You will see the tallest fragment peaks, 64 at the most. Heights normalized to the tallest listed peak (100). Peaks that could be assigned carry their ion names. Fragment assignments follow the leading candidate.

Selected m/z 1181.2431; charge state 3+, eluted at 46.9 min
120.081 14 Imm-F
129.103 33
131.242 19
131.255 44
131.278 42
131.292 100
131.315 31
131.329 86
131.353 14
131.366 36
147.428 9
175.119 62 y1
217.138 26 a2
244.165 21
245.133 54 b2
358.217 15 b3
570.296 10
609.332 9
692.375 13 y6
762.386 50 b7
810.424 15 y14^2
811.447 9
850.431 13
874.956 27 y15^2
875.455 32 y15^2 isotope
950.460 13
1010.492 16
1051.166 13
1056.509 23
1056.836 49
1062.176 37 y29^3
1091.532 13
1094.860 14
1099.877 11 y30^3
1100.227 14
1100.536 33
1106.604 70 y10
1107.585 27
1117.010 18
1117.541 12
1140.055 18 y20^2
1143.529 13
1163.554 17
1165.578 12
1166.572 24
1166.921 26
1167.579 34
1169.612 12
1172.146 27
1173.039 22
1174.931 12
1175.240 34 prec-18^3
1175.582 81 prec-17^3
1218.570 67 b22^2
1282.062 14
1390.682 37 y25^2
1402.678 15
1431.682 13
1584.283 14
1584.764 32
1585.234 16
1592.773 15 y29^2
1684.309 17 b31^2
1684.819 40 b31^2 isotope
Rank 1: MLIPGLDGAIMEMNVGEERELDLTAENAFGKR with a sodium ion in place of a proton (+21.982 Da); the site is not settled
Est. probability: 40%
Observed mass: 3540.707 Da

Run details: Species in the dataset: Nitratidesulfovibrio vulgaris str. Hildenborough and Methanococcus maripaludis S2. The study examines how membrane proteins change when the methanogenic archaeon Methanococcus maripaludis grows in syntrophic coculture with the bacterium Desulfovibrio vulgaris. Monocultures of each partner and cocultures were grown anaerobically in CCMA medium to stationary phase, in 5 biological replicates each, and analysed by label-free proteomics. Conditions of this sample: treatment: monoculture; material: whole cells; medium: CCMA medium, anaerobic, 37 °C; time: stationary phase. Digestion: trypsin. Instrument: Orbitrap Exploris 480 (fragmentation by HCD).